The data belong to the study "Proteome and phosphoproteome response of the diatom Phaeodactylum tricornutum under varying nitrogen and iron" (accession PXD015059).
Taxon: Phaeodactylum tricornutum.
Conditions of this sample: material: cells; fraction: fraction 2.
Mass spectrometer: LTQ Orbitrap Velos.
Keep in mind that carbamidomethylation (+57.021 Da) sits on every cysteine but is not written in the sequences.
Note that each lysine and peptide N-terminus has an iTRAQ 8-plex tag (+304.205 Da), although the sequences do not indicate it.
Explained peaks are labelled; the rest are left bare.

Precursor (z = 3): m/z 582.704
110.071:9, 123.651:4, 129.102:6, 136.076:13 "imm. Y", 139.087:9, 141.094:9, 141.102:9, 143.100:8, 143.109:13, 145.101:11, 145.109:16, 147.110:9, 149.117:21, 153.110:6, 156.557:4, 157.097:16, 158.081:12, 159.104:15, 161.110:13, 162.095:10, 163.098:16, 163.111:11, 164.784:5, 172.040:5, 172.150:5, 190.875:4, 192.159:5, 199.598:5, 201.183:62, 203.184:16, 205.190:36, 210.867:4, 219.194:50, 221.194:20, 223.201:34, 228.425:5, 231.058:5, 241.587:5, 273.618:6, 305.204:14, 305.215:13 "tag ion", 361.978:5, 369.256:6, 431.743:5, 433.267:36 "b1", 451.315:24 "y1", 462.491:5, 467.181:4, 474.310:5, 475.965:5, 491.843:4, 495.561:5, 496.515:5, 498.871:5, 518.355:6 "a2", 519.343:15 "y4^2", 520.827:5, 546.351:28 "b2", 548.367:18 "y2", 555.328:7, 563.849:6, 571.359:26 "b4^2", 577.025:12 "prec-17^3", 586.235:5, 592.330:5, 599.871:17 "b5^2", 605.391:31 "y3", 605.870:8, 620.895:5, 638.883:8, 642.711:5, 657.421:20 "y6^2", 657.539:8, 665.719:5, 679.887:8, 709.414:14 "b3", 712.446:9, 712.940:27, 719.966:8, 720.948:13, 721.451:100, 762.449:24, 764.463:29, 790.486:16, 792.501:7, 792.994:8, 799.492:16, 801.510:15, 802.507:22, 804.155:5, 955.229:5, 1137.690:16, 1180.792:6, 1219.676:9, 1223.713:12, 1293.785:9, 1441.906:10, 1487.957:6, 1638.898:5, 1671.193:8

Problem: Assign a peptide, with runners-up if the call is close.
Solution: QLYKGPK
Certainty: 99%

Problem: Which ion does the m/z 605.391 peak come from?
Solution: That's y3 at m/z 605.391, in other words the last 3 residues (GPK), charge 1+.

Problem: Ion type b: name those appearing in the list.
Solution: b1, b2, b3, b4 and b5.

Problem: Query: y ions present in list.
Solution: y1, y2, y3, y4 and y6.